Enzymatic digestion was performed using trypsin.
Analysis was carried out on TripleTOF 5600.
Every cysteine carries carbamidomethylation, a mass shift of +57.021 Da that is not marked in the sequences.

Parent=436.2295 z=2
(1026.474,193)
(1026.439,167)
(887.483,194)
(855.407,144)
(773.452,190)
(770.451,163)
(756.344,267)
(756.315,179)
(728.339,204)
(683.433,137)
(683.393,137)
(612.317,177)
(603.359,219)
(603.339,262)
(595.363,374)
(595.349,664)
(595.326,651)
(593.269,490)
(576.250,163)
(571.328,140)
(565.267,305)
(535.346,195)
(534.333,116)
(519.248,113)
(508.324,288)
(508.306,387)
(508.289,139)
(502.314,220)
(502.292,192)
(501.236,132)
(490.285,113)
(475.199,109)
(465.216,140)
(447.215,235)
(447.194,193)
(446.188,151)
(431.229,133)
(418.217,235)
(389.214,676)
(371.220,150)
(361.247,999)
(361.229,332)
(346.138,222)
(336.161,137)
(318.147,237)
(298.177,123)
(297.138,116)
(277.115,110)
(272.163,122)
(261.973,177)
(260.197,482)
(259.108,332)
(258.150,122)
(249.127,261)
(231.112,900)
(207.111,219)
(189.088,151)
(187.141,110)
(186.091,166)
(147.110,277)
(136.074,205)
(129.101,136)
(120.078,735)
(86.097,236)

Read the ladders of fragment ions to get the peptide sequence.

The precursor, m/z 436.2295 with charge state 2+, has neutral mass 870.444 Da.

Starting from water plus a proton (19.018), the y series reads from the C-terminus:
y1 147.110: +128.092 = K
y2 260.197: +113.087 = L/I
y3 361.247: +101.050 = T
y4 508.306: +147.059 = F
y5 595.349: +87.043 = S
Difference between MH+ and the last y ion: 276.10 = a gap that could be E + F

Together the steps give [276.10]SFTLK, with each open stretch written as its mass. L stands for leucine or isoleucine, which have the same mass.

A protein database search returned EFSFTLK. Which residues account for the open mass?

Gap 276.10 -> EF (276.111)
Peptide mass: 870.449 Da (calculated).

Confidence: 99%
Peak assignments: 86.097 (imm(L/I)); 120.078 (imm(F)); 129.101 (y1-H2O); 147.110 (y1); 249.127 (a2); 259.108 (b2-H2O); 260.197 (y2); 277.115 (b2); 298.177 (y5++); 336.161 (a3); 346.138 (b3-H2O); 361.247 (y3); 508.306 (y4); 595.349 (y5)